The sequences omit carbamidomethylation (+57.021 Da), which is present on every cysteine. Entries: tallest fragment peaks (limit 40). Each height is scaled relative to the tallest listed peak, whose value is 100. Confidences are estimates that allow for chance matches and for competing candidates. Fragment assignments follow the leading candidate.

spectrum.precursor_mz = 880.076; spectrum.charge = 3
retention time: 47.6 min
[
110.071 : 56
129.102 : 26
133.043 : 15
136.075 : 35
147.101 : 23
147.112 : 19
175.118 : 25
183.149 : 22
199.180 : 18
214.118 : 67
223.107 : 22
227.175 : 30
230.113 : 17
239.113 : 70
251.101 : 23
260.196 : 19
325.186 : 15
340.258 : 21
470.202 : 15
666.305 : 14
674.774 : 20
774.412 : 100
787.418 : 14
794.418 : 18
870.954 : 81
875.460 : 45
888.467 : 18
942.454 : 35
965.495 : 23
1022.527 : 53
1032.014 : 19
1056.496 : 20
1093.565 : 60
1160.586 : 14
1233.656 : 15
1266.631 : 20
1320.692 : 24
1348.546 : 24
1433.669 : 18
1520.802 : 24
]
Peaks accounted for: 147.112 = y1 +K, 942.454 = y8, 1056.496 = y9 +N, 1266.631 = y11 +PI, 129.102 = y1-H2O, 133.043 = imm(C(cam)), 136.075 = imm(Y)
ID: GTPWADGAAGVTQCPINPGETFTYK
Match probability: 0.60
Precursor neutral mass: 2637.206 Da

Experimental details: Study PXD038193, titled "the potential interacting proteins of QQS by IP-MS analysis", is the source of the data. Sample source (organism): Arabidopsis thaliana. Proteins were subjected to digestion with trypsin. MS2 spectra: HCD, acquired on LTQ.